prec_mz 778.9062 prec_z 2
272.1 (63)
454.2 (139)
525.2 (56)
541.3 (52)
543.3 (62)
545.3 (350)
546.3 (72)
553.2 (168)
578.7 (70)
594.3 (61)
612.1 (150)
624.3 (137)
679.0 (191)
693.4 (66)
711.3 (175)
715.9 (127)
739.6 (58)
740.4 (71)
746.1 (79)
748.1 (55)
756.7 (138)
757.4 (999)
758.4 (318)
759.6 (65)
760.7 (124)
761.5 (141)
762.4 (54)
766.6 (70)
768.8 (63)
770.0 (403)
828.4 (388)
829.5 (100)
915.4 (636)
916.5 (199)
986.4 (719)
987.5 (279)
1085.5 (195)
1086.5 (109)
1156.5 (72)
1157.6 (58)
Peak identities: y5 at 545.3, y7 at 757.4, y8 at 828.4, y9 at 915.4, y10 at 986.4, y11 at 1085.5, y12 at 1156.5, y12++ at 578.7, y14++ at 679.0, b3 at 272.1, y7-NH3 at 740.4, b5-H2O at 454.2, b6-H2O at 553.2, b7-H2O at 624.3, b8-H2O at 711.3, precursor-H2O++ at 770.0, y5 isotope at 546.3, y7 isotope at 758.4, y8 isotope at 829.5, y9 isotope at 916.5, y10 isotope at 987.5, y11 isotope at 1086.5, y12 isotope at 1157.6
Peptide candidates:
1. TVAEAVASAPDNGKAR (99%)
Modifications: none; Chemical formula: C64H109N21O24; Mass error: +1.5 ppm; Cleavages seen: 9 of 15

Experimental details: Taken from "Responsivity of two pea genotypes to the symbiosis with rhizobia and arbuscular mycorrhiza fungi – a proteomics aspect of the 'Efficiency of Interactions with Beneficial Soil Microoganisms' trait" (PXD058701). Sample from Lathyrus oleraceus. Experimental condition: strain: k-8274 (cv. Vendevil, highly responsive); material: root; treatment: Rhizobium leguminosarum bv. viciae RCAM 1026 + arbuscular mycorrhizal fungi; time: 4 weeks growth; medium: non-sterile soil. The protease here was trypsin. Tandem mass spectra were obtained on LTQ Orbitrap by means of CID fragmentation. Fragment masses are of low resolution, good to about 0.5 m/z.